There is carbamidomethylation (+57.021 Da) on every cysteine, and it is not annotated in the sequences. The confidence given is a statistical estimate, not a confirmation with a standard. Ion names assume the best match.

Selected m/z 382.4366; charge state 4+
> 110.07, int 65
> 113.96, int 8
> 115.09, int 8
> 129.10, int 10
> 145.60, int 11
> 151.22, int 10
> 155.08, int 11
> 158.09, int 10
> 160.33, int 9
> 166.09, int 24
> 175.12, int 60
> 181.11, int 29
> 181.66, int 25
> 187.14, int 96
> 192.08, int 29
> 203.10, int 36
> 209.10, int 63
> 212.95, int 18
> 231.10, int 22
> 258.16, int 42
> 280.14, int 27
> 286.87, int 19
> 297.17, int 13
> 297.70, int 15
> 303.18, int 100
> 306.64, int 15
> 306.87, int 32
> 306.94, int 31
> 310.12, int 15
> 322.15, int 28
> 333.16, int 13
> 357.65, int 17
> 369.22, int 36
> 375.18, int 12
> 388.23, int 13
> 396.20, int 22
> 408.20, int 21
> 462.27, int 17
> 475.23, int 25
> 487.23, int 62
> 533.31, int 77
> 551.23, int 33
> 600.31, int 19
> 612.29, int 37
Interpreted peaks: {"175.12": "y1 +R", "303.18": "y2 +Q", "475.23": "y4 +GD", "612.29": "y5 +H", "306.64": "y5++", "375.18": "y6++ +H", "209.10": "b2 +AH", "280.14": "b3 +A", "408.20": "b4 +Q", "158.09": "y1-NH3", "181.11": "a2", "310.12": "int(HGD)", "110.07": "H immonium"}
Sequence: AHAQADLAHHGDQR (prob. 99%)
PTMs: none; Chemical formula: C62H95N25O21; Calculated mass: 1525.7134 Da; Bond coverage: 8 of 13; Protein: Cobalamin biosynthesis protein CobN (cobN, O53498); Residues: 940-953; Species: Mycobacterium tuberculosis; Order not fixed by the main ion series: A1-H2, A5-A8, G11-D12

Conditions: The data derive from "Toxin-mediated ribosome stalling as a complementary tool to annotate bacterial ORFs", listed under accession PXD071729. This sample is of Mycobacterium tuberculosis H37Rv origin. The protease used was trypsin. Measurements were performed with Orbitrap Eclipse as the instrument.